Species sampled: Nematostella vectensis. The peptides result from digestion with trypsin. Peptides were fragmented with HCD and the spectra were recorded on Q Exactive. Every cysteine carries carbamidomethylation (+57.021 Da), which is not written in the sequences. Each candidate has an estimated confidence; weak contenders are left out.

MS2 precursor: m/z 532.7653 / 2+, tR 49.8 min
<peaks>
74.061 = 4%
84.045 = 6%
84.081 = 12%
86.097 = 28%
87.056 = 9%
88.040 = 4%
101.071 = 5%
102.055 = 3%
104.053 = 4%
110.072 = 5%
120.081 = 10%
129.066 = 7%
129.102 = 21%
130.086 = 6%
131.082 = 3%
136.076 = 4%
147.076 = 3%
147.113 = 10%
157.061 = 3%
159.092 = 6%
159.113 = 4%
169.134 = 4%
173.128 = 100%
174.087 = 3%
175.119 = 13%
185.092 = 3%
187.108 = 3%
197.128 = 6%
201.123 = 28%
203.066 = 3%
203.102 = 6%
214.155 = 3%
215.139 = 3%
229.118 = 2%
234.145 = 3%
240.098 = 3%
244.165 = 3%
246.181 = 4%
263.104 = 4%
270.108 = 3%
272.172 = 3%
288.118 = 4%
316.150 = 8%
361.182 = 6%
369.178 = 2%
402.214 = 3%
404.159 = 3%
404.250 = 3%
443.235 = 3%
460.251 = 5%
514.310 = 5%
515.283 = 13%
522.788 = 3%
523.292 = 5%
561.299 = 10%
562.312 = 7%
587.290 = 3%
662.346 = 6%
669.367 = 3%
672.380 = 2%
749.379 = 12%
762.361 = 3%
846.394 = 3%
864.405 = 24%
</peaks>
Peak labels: {"y_1+ +R": 175.119, "y_3+ +AD": 361.182, "y_4+ +V": 460.251, "y_5+ +T": 561.299, "y_6+ +T": 662.346, "y_7+ +S": 749.379, "y_8+ +D": 864.405, "b_2+ +SL": 201.123, "b_3+ +D": 316.150, "y_8-H2O+": 846.394, "a_2+": 173.128, "TT-H2O internal": 185.092, "DS internal": 203.066, "TT internal": 203.102, "LD internal": 229.118, "T immonium": 74.061, "L/I immonium": 86.097, "D immonium": 88.040}
Best match: SLDSTTVADR - confident
PTMs: none
Monoisotopic mass: 1063.5146 Da
Error: +1.4 ppm
Share of listed intensity explained: 54%
Bonds covered: 7 of 9
Precursor neutral mass: 1063.516 Da